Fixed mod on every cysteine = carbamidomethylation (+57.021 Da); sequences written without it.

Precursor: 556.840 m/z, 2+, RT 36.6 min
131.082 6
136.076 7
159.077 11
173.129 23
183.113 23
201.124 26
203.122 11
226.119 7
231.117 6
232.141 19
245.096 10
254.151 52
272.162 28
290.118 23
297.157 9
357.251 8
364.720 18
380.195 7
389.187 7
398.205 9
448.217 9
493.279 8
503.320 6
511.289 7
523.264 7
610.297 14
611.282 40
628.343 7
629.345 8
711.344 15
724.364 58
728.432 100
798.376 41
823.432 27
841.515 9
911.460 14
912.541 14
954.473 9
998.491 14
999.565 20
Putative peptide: ISALPQATIAK - 99%
Modified residues: none; Formula: C50H89N13O15; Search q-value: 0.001
Identified fragments: y7 (728.432), b3-H2O (254.151), b3 (272.162), b2 (201.124), a2 (173.129), b2-H2O (183.113), y7++ (364.720), y8 (841.515), internal PQA (297.157), internal PQAT (398.205), internal PQATI (511.289), internal PQ (226.119), y5 (503.320)
Apparently also in the isolation window: SAMVLYTDGR, 2+, precursor 556.78. Ions: b2 (159.077), y2 (232.141), b3 (290.118), b4 (389.187), y4 (448.217), y5 (611.282), y6 (724.364), y7 (823.432), y8 (954.473)

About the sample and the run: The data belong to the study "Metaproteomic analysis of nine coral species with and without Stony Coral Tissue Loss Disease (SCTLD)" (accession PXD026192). Sample details: organism: Colpophyllia natans; material: coral nubbin (tissue with skeleton). Digestion was done with trypsin. Spectra were acquired on Orbitrap Fusion Lumos.